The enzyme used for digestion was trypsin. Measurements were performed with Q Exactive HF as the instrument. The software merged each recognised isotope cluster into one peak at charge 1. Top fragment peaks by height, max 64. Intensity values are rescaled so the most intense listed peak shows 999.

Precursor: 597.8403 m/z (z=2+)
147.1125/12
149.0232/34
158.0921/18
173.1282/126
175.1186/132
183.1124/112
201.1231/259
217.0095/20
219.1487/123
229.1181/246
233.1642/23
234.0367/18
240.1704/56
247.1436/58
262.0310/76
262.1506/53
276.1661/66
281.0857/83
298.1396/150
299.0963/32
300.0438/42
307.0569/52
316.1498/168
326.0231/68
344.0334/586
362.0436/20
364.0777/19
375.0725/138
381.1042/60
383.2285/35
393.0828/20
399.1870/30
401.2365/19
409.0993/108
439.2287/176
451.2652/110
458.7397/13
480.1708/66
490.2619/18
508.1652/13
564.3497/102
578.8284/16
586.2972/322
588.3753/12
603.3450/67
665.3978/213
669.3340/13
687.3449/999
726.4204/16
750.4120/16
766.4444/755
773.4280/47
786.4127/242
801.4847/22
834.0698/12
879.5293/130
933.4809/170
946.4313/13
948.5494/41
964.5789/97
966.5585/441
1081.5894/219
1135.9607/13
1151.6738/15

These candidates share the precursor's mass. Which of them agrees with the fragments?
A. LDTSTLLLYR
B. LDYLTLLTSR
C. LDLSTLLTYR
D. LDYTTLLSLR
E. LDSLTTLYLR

Option E: LDSLTTLYLR. Series b and y, matched ions: 6 for A, 5 for B, 7 for C, 4 for D and 10 for E.

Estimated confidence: secure
Ion assignments: {"y6": 766.4444, "y8": 966.5585, "a2": 201.1231, "b2": 229.1181, "y9": 1081.5894, "y5": 665.3978, "b3": 316.1498, "b3-H2O": 298.1396, "y1": 175.1186, "y7": 879.5293, "y3": 451.2652, "y4": 564.3497, "y8-H2O": 948.5494, "y1-NH3": 158.0921}